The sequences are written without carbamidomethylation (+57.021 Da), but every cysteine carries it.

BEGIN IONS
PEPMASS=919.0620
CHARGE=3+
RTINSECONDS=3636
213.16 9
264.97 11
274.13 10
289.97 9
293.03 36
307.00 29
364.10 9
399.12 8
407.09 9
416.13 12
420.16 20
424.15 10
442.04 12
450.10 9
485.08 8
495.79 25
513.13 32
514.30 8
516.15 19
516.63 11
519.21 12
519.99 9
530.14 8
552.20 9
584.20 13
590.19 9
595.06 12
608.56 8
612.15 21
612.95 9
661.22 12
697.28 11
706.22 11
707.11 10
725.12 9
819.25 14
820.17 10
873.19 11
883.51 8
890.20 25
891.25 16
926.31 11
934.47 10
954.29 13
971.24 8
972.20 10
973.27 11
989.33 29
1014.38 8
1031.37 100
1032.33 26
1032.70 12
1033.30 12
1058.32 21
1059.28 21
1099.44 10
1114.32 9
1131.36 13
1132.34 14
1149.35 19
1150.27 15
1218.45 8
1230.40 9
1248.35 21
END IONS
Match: TGEEEDNDVCVYEALPDNDAVLCK (prob. 99%)
Modifications: only the fixed ones | Intensity explained: 49% | Bond coverage: 14 of 23 | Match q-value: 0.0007 | Neutral mass: 2754.164 Da | Termini: one end was not made by the enzyme | Residues the ladder does not order: T1-D6, N7-D8, A14-L15, N18-D19, C23-K24
Peak identities: 289.97 (y2-NH3); 307.00 (y2); 399.12 (b4-H2O); 420.16 (y3); 516.15 (y9²⁺); 519.21 (y4); 590.19 (y5); 608.56 (y11²⁺); 661.22 (b6); 697.28 (b12-H2O²⁺); 706.22 (b12²⁺); 819.25 (y7); 873.19 (b8-NH3); 890.20 (b8); 891.25 (b8 M+1); 934.47 (y8); 971.24 (b9-H2O); 972.20 (b9-NH3); 989.33 (b9); 1014.38 (y9-NH3); 1031.37 (y9); 1032.33 (y9 M+1); 1149.35 (b10); 1150.27 (b10 M+1); 1230.40 (b11-H2O); 1248.35 (b11)

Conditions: Digestion protease: trypsin. Dissociation method: HCD. Fragment masses are of low resolution, good to about 0.5 m/z.